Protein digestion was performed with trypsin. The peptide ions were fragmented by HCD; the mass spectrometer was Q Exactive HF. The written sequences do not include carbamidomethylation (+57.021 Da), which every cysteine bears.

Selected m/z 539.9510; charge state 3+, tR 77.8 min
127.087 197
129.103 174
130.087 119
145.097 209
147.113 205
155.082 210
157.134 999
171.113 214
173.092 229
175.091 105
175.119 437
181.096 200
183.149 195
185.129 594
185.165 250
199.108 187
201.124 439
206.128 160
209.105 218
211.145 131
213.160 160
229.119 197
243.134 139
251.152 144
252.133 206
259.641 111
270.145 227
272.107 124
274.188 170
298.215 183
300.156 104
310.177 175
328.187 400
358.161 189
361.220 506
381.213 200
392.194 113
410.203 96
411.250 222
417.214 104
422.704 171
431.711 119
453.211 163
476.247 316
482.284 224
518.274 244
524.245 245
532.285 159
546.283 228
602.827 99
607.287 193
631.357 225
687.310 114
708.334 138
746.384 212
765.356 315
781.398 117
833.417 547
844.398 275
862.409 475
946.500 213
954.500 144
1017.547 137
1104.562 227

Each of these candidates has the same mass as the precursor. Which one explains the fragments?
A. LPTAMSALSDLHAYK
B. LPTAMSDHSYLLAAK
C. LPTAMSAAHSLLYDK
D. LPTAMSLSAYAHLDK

A, i.e. LPTAMSALSDLHAYK. Ion types: b and y; matched: 13 for A, 5 for B, 5 for C and 5 for D.

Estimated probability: 99%
Peaks accounted for: 129.10 y1-H2O, 130.09 y1-NH3, 147.11 y1, 183.15 a2, 211.15 b2, 252.13 int(PTA-H2O), 259.64 y4++, 270.15 int(PTA), 310.18 y2, 381.21 y3, 417.21 y7++, 453.21 int(SDLH), 518.27 y4, 631.36 y5, 746.38 y6, 833.42 y7, 946.50 y8, 1017.55 y9, 1104.56 y10